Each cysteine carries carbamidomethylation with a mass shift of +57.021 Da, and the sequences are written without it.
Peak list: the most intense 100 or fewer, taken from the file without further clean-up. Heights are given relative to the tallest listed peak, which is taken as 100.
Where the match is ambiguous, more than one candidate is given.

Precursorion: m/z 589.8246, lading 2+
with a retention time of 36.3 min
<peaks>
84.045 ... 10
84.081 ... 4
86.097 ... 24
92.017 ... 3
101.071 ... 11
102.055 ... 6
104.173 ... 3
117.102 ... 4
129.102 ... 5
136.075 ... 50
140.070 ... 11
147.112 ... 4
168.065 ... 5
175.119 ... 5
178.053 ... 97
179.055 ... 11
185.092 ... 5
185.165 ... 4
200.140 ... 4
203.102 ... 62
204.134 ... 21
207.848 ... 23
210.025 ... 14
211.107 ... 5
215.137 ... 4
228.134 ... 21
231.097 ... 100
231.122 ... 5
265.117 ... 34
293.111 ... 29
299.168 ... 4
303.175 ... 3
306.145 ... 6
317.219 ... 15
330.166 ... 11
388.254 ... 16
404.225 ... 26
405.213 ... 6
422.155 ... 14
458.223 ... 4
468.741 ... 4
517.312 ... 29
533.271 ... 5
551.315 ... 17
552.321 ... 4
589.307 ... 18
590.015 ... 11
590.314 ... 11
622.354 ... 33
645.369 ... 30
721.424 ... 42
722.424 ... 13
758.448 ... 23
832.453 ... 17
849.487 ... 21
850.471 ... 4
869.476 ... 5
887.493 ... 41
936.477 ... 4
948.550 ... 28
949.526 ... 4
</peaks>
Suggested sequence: TEVQVAYAIGK
Assignment confidence: 0.99
Modified residues: none; Calculated mass: 1177.6343 Da; Precursor error: +0.3 ppm; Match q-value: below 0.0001; Protein match: S-adenosylmethionine synthase (metK, A0A9R0NVA1); Location: 297-307; Taxon: Amycolatopsis mediterranei
Fragment assignments: b2+ at 231.097, a2+ at 203.102, immonium Y at 136.075, y7+ at 721.424, y6+ at 622.354, y9+ at 948.550, immonium L/I at 86.097, y8+ at 849.487, y2+ at 204.134, int VQ at 228.134, y5+ at 551.315, y8-NH3+ at 832.453, y4+ at 388.254, y3+ at 317.219, y7+ iso1 at 722.424, immonium Q at 101.071, b3+ at 330.166, immonium E-H2O at 84.045, int VAYA at 405.213, int AYA at 306.145, immonium E at 102.055, y1-H2O+ at 129.102, int VQ-CO at 200.140, int QVA at 299.168, y1+ at 147.112, immonium K-NH3 at 84.081, b4+ at 458.223, y5+ iso1 at 552.321
Probable second peptide in the scan: YEELQITAGR, 2+, precursor 590.30. Ions: y1+ at 175.119, b2+ at 293.111, y3+ at 303.175, y4+ at 404.225, b3+ at 422.155, y6+ at 645.369, y7+ at 758.448, y8+ at 887.493

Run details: Biological source: Amycolatopsis mediterranei S699. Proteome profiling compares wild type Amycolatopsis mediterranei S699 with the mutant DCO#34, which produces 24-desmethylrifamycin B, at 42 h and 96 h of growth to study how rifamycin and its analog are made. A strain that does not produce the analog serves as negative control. Experimental condition: material: cells. Digested with trypsin. MS used: Q Exactive.